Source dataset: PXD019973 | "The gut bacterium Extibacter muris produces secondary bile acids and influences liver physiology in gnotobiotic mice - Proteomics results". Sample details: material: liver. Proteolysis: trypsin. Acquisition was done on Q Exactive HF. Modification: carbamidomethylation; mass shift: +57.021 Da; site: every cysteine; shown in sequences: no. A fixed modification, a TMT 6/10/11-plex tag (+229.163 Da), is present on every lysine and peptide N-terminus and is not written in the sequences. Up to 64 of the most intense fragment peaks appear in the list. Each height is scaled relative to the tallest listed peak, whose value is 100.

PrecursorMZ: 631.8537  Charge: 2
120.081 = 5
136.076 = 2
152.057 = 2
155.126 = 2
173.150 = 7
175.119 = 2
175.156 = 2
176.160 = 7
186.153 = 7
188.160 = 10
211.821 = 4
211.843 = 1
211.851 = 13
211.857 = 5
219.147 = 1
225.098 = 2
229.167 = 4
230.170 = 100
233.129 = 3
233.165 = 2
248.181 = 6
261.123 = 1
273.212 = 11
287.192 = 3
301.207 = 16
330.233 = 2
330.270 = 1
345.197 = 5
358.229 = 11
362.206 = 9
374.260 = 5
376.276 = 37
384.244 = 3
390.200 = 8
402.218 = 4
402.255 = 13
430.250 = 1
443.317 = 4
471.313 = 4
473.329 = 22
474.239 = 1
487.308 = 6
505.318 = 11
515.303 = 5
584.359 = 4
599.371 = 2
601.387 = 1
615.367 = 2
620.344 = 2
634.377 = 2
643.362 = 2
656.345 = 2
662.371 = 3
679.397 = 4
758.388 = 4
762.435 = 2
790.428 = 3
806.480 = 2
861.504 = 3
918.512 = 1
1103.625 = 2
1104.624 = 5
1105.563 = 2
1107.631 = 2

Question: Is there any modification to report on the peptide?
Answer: Yes. Modification entry: deamidation on N5.

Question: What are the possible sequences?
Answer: DGLQN(+0.98)EK
Chance of being right: 0.99

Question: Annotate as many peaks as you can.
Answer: cleaved tag (230.170), y1 (376.276), y2 (505.318), a3 (487.308), b1 (345.197), b3 (515.303), b5 (758.388), b2 (402.218), b4 (643.362), a4 (615.367), y3 (620.344), y6 (918.512)